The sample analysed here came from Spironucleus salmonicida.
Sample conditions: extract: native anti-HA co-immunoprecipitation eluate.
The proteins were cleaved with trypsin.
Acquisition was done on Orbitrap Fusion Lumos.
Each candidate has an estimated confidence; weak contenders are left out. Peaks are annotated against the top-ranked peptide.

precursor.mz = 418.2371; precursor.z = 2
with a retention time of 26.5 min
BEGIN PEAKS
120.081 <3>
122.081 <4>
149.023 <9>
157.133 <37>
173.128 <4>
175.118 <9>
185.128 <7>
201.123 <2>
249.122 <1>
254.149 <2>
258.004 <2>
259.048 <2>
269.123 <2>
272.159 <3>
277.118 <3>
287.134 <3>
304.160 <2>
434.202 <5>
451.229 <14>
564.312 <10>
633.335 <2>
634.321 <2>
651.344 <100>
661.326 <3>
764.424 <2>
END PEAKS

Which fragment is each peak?
175.118 is y1 +R, 304.160 is y2 +E, 451.229 is y3 +F, 564.312 is y4 +L, 651.344 is y5 +S, 764.424 is y6 +I, 185.128 is b2 +AI, 272.159 is b3 +S, 287.134 is y2-NH3, 434.202 is y3-NH3, 633.335 is y5-H2O, 634.321 is y5-NH3, 254.149 is b3-H2O, 157.133 is a2, 173.128 is internal-IS-CO, 201.123 is internal-IS, 249.122 is internal-FE-CO, 277.118 is internal-FE, 120.081 is immonium F

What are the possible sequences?
AISLFER (prob. 0.99)

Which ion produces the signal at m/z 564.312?
m/z 564.312 is labelled y4, which refers to the last 4 residues (LFER), charge 1+.

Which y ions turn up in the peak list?
y1, y2, y3, y4, y5 and y6.

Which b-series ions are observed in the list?
b2 and b3.

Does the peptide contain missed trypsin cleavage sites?
No.